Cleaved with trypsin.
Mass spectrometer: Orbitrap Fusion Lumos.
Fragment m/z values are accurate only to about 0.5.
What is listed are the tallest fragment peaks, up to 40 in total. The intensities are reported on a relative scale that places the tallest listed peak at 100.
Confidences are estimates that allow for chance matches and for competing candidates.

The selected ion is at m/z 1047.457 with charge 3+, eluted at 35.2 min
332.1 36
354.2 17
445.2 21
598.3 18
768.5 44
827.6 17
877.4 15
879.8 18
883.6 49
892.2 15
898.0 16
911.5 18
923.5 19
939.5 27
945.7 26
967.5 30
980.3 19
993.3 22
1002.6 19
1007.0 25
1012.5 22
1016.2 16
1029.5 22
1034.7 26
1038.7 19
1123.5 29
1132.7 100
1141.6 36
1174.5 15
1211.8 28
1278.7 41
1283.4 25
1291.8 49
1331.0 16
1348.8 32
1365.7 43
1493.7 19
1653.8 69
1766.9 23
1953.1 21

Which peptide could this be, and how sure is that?
GNC[Carbamidomethyl]IIC[Carbamidomethyl]GTPVDGEIC[Carbamidomethyl]ESHEEDAVFEFR
Match confidence: highly likely
Could also be: none close

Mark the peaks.
332.1 b3 | 445.2 b4 | 598.3 y4 | 768.5 y6 | 883.6 y7 | 1012.5 y8 | 1123.5 y9-H2O | 1132.7 y19++ | 1141.6 y9 | 1278.7 y10 | 1348.8 y23++ | 1365.7 y11

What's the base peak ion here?
For m/z 1132.7, the assignment is y19++: the last 19 residues (PVDGEICESHEEDAVFEFR), charge 2+.

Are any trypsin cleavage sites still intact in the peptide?
No missed sites.